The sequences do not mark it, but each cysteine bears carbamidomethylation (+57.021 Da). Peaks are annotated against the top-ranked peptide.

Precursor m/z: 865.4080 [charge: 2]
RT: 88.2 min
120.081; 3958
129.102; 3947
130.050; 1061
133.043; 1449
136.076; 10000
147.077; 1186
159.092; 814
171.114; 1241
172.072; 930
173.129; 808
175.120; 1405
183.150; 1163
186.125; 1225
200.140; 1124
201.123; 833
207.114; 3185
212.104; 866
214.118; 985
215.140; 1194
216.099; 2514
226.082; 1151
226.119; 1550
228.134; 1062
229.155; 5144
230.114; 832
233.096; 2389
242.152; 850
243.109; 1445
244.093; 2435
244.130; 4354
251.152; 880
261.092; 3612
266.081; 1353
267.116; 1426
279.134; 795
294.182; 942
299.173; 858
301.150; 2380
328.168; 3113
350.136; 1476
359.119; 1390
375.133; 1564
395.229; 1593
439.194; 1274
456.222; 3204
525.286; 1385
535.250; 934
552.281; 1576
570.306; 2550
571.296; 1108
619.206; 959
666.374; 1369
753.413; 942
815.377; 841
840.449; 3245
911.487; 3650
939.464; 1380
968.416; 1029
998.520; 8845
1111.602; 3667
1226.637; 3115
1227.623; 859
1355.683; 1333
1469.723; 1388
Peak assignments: 120.081: F immonium, 129.102: y1-H2O, 233.096: a2, 261.092: b2, 294.182: y2, 359.119: int(NED), 375.133: b3, 395.229: y3, 619.206: b5, 753.413: y7, 840.449: y8, 911.487: y9, 998.520: y10, 1111.602: y11, 1226.637: y12, 1355.683: y13, 1469.723: y14
Sequences that fit:
1. MENEDLSASSSALTFK	almost certain, 99%
Molecular formula: C72H116N18O29S
Monoisotopic mass: 1728.7876 Da
Backbone bonds with an ion: 10 of 15
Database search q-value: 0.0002
Protein: Presequence protease, mitochondrial (NEMVEDRAFT_v1g88690, A7RPA0)
Protein positions: 146-161
Precursor neutral mass: 1728.801 Da
Order taken from the database: M1-E2, S10-L13, F15-K16

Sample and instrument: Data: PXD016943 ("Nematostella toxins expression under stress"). Organism: Nematostella vectensis. Digested with trypsin. Precursors were fragmented using HCD; instrument: Q Exactive.